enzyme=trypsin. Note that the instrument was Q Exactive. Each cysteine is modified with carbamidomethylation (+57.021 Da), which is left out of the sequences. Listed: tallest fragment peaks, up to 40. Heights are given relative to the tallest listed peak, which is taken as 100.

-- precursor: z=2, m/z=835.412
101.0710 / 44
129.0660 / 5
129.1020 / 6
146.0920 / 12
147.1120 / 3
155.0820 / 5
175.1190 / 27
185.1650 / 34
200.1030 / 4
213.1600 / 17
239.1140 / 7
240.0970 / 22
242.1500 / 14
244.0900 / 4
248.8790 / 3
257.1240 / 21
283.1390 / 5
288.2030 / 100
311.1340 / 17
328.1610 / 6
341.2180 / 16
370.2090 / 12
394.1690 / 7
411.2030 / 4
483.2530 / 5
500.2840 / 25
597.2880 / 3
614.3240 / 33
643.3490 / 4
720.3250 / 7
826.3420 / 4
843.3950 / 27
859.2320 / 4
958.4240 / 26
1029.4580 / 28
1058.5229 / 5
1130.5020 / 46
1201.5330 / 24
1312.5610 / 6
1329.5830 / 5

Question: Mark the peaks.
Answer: y1 = 175.1190, y2 = 288.2030, y4 = 500.2840, y5 = 614.3240, y7 = 843.3950, y8 = 958.4240, y9 = 1029.4580, y10 = 1130.5020, y11 = 1201.5330, b2 = 213.1600, b3 = 341.2180, y4-17 = 483.2530, y12-17 = 1312.5610, y13-18(2+) = 720.3250, a2 = 185.1650, internal QA = 200.1030, internal LQ = 242.1500, internal QQ = 257.1240, internal QQA = 328.1610, internal LQQ = 370.2090, imm. Q = 101.0710

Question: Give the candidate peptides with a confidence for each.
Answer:
  VLQQATADNDNPDIR [firm, 99%]

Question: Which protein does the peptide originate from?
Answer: AP complex subunit beta (NCU09721, Q7S2Q5), residues 507 to 521.

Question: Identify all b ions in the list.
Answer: b2 and b3.

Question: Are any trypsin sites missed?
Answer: Zero.